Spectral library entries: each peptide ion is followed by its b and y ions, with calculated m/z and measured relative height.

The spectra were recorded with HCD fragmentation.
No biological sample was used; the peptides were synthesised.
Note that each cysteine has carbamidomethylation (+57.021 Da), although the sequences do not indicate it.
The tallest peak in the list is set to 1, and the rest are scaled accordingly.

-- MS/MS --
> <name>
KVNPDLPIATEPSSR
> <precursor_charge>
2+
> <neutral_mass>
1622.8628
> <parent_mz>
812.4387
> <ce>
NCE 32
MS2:
175.119 | 0.035 = y1
228.171 | 0.041 = b2
262.151 | 0.010 = y2
342.214 | 0.166 = b3
439.261 | 0.008 = b8^2
439.266 | 0.008 = b4
446.236 | 0.244 = y4
479.254 | 0.042 = y9^2
535.796 | 0.018 = y10^2
554.293 | 0.094 = b5
575.278 | 0.037 = y5
641.836 | 0.052 = y12^2
667.377 | 0.148 = b6
676.326 | 0.079 = y6
698.857 | 0.047 = y13^2
747.363 | 0.113 = y7
860.447 | 0.058 = y8
877.514 | 0.021 = b8
948.551 | 0.013 = b9
957.500 | 1.000 = y9
1070.584 | 0.263 = y10
1178.642 | 0.036 = b11
1185.611 | 0.070 = y11
1282.664 | 0.498 = y12
1396.707 | 0.141 = y13
1495.775 | 0.053 = y14

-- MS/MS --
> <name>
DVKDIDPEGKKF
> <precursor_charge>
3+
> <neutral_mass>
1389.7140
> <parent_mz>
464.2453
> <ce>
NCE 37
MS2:
166.086 | 0.292 = y1
215.103 | 0.159 = b2
240.152 | 0.079 = y4^2
294.181 | 0.665 = y2
343.198 | 0.148 = b3
343.671 | 0.017 = b6^2
353.200 | 1.000 = y6^2
410.714 | 0.030 = y7^2
422.276 | 0.116 = y3
458.225 | 0.790 = b4
479.298 | 0.476 = y4
524.769 | 0.011 = y9^2
571.309 | 0.360 = b5
588.817 | 0.065 = y10^2
608.340 | 0.354 = y5
686.336 | 0.435 = b6
705.393 | 0.396 = y6
820.420 | 0.054 = y7
933.504 | 0.018 = y8
1048.531 | 0.019 = y9

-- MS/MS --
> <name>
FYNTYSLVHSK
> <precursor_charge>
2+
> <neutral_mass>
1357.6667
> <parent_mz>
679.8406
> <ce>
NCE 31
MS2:
147.113 | 0.041 = y1
234.145 | 0.241 = y2
311.139 | 0.517 = b2
371.204 | 0.767 = y3
417.229 | 0.022 = y7^2
425.182 | 0.180 = b3
467.753 | 0.027 = y8^2
470.272 | 0.258 = y4
524.775 | 0.090 = y9^2
526.230 | 0.083 = b4
583.356 | 0.156 = y5
606.306 | 0.096 = y10^2
670.388 | 0.634 = y6
689.293 | 0.018 = b5
833.452 | 0.629 = y7
934.499 | 0.510 = y8
988.477 | 0.006 = b8
1048.542 | 1.000 = y9
1125.536 | 0.023 = b9
1211.605 | 0.117 = y10
1212.568 | 0.048 = b10

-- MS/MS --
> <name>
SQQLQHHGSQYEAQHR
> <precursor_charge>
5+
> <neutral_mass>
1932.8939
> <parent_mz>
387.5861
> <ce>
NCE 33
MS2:
156.593 | 0.123 = y2^2
175.119 | 0.793 = y1
216.098 | 0.318 = b2
256.140 | 0.125 = y4^2
312.178 | 0.814 = y2
402.193 | 0.107 = y6^2
440.236 | 0.615 = y3
458.723 | 0.155 = b8^2
511.274 | 1.000 = y4
566.268 | 0.083 = b10^2
640.316 | 0.444 = y5
803.379 | 0.119 = y6

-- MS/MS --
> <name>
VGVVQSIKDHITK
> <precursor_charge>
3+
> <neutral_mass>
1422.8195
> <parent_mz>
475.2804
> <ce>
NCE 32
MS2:
147.113 | 0.326 = y1
157.097 | 0.198 = b2
248.160 | 0.205 = y2
256.166 | 0.111 = b3
361.245 | 0.029 = y3
371.216 | 0.029 = y6^2
498.303 | 0.113 = y4
535.304 | 0.199 = y9^2
584.838 | 0.413 = y10^2
613.330 | 0.081 = y5
634.372 | 0.338 = y11^2
639.364 | 0.069 = b12^2
662.883 | 1.000 = y12^2
741.425 | 0.103 = y6
854.509 | 0.062 = y7
941.541 | 0.144 = y8
1069.600 | 0.047 = y9

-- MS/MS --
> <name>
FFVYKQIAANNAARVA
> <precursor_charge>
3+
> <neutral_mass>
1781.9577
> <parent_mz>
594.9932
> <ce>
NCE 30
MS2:
189.123 | 0.028 = y2
295.144 | 1.000 = b2
301.174 | 0.028 = y6^2
345.224 | 0.144 = y3
358.196 | 0.038 = y7^2
393.714 | 0.033 = y8^2
394.213 | 0.232 = b3
407.218 | 0.035 = b6^2
416.262 | 0.690 = y4
463.760 | 0.023 = b7^2
487.299 | 0.577 = y5
499.279 | 0.036 = b8^2
534.797 | 0.008 = b9^2
549.804 | 0.011 = y11^2
557.276 | 0.043 = b4
591.819 | 0.020 = b10^2
601.342 | 0.685 = y6
613.852 | 0.284 = y12^2
648.840 | 0.029 = b11^2
684.359 | 0.035 = b12^2
685.371 | 0.078 = b5
695.383 | 0.275 = y13^2
715.385 | 0.534 = y7
744.918 | 0.423 = y14^2
786.422 | 0.516 = y8
797.928 | 0.015 = b14^2
813.429 | 0.214 = b6
818.452 | 0.102 = y15^2
857.459 | 0.348 = y9
926.513 | 0.123 = b7
970.543 | 0.151 = y10
997.551 | 0.091 = b8
1068.588 | 0.064 = b9
1098.601 | 0.160 = y11
1182.631 | 0.018 = b10
1226.696 | 0.017 = y12

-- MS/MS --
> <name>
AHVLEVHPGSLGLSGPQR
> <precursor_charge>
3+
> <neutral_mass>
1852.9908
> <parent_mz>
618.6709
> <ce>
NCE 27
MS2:
175.119 | 0.041 = y1
209.103 | 0.679 = b2
308.172 | 0.311 = b3
393.716 | 0.105 = b7^2
400.230 | 0.017 = y3
421.256 | 0.032 = b4
457.252 | 0.062 = y4
470.754 | 0.029 = b9^2
514.270 | 0.052 = b10^2
534.793 | 0.643 = y11^2
544.284 | 0.106 = y5
550.298 | 0.084 = b5
570.812 | 0.034 = b11^2
599.322 | 0.064 = b12^2
603.323 | 0.094 = y12^2
649.367 | 0.173 = b6
652.857 | 0.102 = y13^2
655.864 | 0.036 = b13^2
657.368 | 0.045 = y6
699.380 | 0.040 = b14^2
714.389 | 0.163 = y7
717.378 | 0.087 = y14^2
773.920 | 0.644 = y15^2
786.426 | 0.197 = b7
823.455 | 1.000 = y16^2
827.473 | 0.049 = y8
914.505 | 0.051 = y9
971.527 | 0.055 = y10
1068.580 | 0.338 = y11
1205.639 | 0.026 = y12

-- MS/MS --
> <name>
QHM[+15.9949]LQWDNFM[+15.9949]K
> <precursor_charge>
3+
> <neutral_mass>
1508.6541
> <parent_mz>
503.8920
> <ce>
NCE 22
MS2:
147.113 | 0.107 = y1
207.084 | 0.010 = b3^2
263.626 | 0.111 = b4^2
266.125 | 0.045 = b2
278.133 | 0.025 = y4^2
294.148 | 0.074 = y2
327.655 | 0.609 = b5^2
335.647 | 0.050 = y5^2
413.160 | 0.104 = b3
420.695 | 0.136 = b6^2
428.687 | 0.324 = y6^2
441.217 | 0.141 = y3
478.208 | 0.135 = b7^2
492.716 | 0.066 = y7^2
526.244 | 0.353 = b4
535.230 | 0.049 = b8^2
555.260 | 0.433 = y4
608.764 | 0.032 = b9^2
622.776 | 0.018 = y9^2
654.303 | 0.419 = b5
670.286 | 0.806 = y5
682.282 | 0.044 = b10^2
691.305 | 0.023 = y10^2
840.382 | 0.029 = b6
856.366 | 1.000 = y6
984.424 | 0.021 = y7
1069.452 | 0.006 = b8

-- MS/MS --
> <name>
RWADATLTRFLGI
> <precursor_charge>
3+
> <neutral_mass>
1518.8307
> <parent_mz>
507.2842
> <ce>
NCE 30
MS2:
132.102 | 0.342 = y1
189.123 | 0.506 = y2
302.207 | 0.054 = y3
351.172 | 0.042 = b6^2
414.225 | 0.063 = b3
529.252 | 0.515 = b4
536.288 | 0.272 = b9^2
600.289 | 0.524 = b5
605.377 | 0.162 = y5
609.823 | 0.349 = b10^2
666.365 | 0.673 = b11^2
694.875 | 0.736 = b12^2
701.337 | 0.493 = b6
706.425 | 1.000 = y6
814.421 | 0.079 = b7
819.509 | 0.430 = y7
920.556 | 0.052 = y8

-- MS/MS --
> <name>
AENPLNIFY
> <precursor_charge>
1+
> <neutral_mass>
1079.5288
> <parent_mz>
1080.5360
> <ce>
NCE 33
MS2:
182.081 | 0.050 = y1
201.087 | 0.296 = b2
315.130 | 1.000 = b3
329.150 | 0.300 = y2
412.183 | 0.577 = b4
525.267 | 0.491 = b5
639.310 | 0.503 = b6
752.394 | 0.515 = b7
766.413 | 0.140 = y6
899.462 | 0.058 = b8